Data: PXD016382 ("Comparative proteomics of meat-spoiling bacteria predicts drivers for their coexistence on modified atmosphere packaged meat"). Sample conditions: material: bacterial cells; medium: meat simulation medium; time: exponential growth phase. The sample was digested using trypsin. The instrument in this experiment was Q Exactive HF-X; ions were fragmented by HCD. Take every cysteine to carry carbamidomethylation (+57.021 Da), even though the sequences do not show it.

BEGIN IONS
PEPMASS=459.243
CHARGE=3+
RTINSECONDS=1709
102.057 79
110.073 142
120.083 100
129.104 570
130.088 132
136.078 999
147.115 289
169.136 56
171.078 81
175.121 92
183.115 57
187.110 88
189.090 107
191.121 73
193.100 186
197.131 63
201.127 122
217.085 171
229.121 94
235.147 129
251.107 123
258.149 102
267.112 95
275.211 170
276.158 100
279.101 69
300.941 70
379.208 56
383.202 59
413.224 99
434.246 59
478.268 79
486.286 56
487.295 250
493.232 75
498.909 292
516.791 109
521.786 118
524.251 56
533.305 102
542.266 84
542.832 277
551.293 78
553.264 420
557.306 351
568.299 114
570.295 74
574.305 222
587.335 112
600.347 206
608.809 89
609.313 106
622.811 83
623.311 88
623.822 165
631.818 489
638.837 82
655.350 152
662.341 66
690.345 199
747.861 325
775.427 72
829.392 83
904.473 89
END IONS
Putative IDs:
  LN[Deamidated]DKELEKEEK (99%)
Mods: deamidation on N2
Elemental formula: C58H98N14O24
Cleavages seen: 9 of 10
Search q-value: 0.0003
Protein: Uncharacterized protein (CKN69_11405, A0A7Z8G4F7)
Residues: 62-72
Species: Carnobacterium divergens
Precursor neutral mass: 1374.707 Da
Residues the ladder does not order: K8-E9
Peak labels: 147.115 (y1) | 276.158 (y2) | 533.305 (y4) | 662.341 (y5) | 775.427 (y6) | 904.473 (y7) | 516.791 (y8^2) | 574.305 (y9^2) | 383.202 (y9^3) | 631.818 (y10^2) | 229.121 (b2) | 129.104 (y1-H2O) | 130.088 (y1-NH3) | 258.149 (y2-H2O) | 379.208 (y6-H2O^2) | 622.811 (y10-H2O^2) | 623.311 (y10-NH3^2) | 542.266 (b9-NH3^2) | 201.127 (a2) | 102.057 (immonium E)